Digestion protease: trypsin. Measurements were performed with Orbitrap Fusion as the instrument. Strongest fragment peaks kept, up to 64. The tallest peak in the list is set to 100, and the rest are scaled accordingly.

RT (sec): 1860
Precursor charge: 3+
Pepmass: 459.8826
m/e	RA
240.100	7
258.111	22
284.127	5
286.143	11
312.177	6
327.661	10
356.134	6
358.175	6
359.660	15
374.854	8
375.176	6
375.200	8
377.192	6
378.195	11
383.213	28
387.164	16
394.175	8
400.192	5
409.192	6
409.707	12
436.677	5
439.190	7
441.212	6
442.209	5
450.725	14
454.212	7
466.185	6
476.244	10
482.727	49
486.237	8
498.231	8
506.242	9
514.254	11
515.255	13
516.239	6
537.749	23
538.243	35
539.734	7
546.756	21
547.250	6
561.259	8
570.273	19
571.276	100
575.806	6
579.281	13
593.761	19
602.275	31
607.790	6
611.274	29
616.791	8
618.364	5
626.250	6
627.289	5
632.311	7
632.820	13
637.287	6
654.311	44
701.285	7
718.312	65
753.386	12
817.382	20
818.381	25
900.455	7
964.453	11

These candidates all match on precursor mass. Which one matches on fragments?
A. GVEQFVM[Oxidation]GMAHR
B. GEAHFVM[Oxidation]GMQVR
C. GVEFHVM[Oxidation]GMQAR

Choose A, GVEQFVM[Oxidation]GMAHR.

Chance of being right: 99%
Matched peaks:
b(3)+	286.143
y(2)+	312.177
y(6)-CH4SO++	327.661
y(6)++	359.660
internal-QFV	375.200
y(7)-CH4SO++	377.192
y(3)+	383.213
y(7)++	409.192
y(8)-CH4SO++	450.725
prec-NH3+++	454.212
y(8)++	482.727
y(4)+	514.254
y(9)-NH3++	538.243
y(9)++	546.756
b(5)+	561.259
y(5)+	571.276
y(10)-CH4SO++	579.281
b(11)-NH3++	593.761
b(11)++	602.275
y(10)++	611.274
y(6)-CH4SO+	654.311
y(6)-NH3+	701.285
y(6)+	718.312
y(7)+	817.382
y(8)-CH4SO+	900.455
y(8)+	964.453